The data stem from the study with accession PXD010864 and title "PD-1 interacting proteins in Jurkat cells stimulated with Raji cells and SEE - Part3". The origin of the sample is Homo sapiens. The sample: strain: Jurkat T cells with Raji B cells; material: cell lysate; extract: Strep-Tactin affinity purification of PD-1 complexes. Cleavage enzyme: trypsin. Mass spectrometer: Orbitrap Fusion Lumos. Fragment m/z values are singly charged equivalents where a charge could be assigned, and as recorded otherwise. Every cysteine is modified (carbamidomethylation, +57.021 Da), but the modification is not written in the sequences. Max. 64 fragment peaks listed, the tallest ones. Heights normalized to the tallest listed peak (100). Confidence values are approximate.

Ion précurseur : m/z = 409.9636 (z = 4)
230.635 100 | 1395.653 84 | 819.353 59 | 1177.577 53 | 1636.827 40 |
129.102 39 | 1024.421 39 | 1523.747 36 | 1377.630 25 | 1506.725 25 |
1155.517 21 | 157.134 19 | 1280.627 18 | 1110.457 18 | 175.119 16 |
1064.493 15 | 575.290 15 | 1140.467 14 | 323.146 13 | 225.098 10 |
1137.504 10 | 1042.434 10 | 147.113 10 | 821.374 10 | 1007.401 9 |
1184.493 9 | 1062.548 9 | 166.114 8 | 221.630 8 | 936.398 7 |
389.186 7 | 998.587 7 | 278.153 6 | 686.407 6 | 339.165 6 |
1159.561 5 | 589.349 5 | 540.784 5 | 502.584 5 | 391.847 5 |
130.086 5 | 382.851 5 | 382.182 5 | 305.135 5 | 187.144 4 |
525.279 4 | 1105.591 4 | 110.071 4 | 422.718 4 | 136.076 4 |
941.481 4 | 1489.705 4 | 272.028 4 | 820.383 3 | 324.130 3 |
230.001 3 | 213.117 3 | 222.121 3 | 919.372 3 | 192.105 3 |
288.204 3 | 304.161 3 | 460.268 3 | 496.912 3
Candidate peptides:
1. LKDVLLQVDDERR and a calcium ion in place of two protons (+37.947 Da), position not fixed by the fragments: fairly high, 85%
From protein: Myosin-9 (MYH9, P35579)
Residues: 1844-1856
Interpreted peaks: y2²⁺ at 166.114, y1 at 175.119, y3-H2O²⁺ at 221.630, y3-NH3²⁺ at 222.121, y3²⁺ at 230.635, y3 at 460.268, y4 at 575.290, b9 at 1062.548, b10-H2O at 1159.561, b10 at 1177.577, y10 at 1280.627, y11 at 1395.653, y12-NH3 at 1506.725, y12 at 1523.747, precursor at 1636.827